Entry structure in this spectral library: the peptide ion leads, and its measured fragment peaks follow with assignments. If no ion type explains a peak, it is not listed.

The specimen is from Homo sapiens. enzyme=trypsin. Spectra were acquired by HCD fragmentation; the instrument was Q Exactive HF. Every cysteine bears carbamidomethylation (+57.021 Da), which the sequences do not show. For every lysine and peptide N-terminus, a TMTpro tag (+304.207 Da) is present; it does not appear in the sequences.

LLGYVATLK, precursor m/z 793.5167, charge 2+
* 136.08, 84 <Y immonium>
* 305.21, 411 <cleaved tag>
* 390.30, 330 <a1>
* 418.30, 1000 <b1>
* 451.32, 662 <y1>
* 531.38, 445 <b2>
* 564.40, 290 <y2>
* 588.41, 256 <b3>
* 665.46, 297 <y3>
* 723.47, 160 <a4>
* 736.49, 397 <y4>
* 751.47, 415 <b4>
* 784.50, 47 <precursor-H2O(2+)>
* 822.54, 56 <a5>
* 835.56, 219 <y5>
* 850.54, 316 <b5>
* 921.57, 221 <b6>
* 998.62, 46 <y6>
* 1004.61, 64 <b7-H2O>
* 1022.62, 145 <b7>
* 1055.65, 256 <y7>
* 1117.69, 61 <b8-H2O>
* 1135.70, 84 <b8>
* 1168.73, 143 <y8>
Est. probability: 99%

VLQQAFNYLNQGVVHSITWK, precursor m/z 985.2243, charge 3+
* 101.07, 103 <Q immonium>
* 110.07, 549 <H immonium>
* 120.08, 197 <F immonium>
* 136.08, 227 <Y immonium>
* 225.10, 192 <HS internal>
* 237.14, 176 <VH internal>
* 243.11, 161 <NQ internal>
* 262.12, 108 <FN internal>
* 300.13, 145 <NQG internal>
* 305.21, 330 <cleaved tag>
* 338.18, 66 <HSI internal>
* 370.21, 60 <LQQ internal>
* 376.29, 333 <a1>
* 399.20, 76 <NQGV internal>
* 404.28, 910 <b1>
* 451.32, 904 <y1>
* 517.37, 521 <b2>
* 529.31, 104 <y6-H2O(2+)>
* 538.32, 229 <y6(2+)>
* 637.40, 721 <y2>
* 645.43, 503 <b3>
* 738.45, 1000 <y3>
* 745.49, 72 <a4>
* 773.49, 541 <b4>
* 844.52, 692 <b5>
* 851.53, 484 <y4>
* 938.57, 896 <y5>
* 979.56, 83 <precursor-NH3(3+)>
* 991.59, 360 <b6>
* 1052.07, 83 <b16(2+)>
* 1057.61, 84 <y6-H2O>
* 1075.62, 641 <y6>
* 1105.64, 498 <b7>
* 1174.69, 294 <y7>
* 1240.71, 87 <a8>
* 1268.70, 331 <b8>
* 1330.79, 135 <y9>
* 1381.78, 235 <b9>
* 1441.82, 62 <y10-NH3>
* 1495.83, 98 <b10>
* 1572.88, 84 <y11>
* 1680.91, 65 <b12>
Est. probability: 99%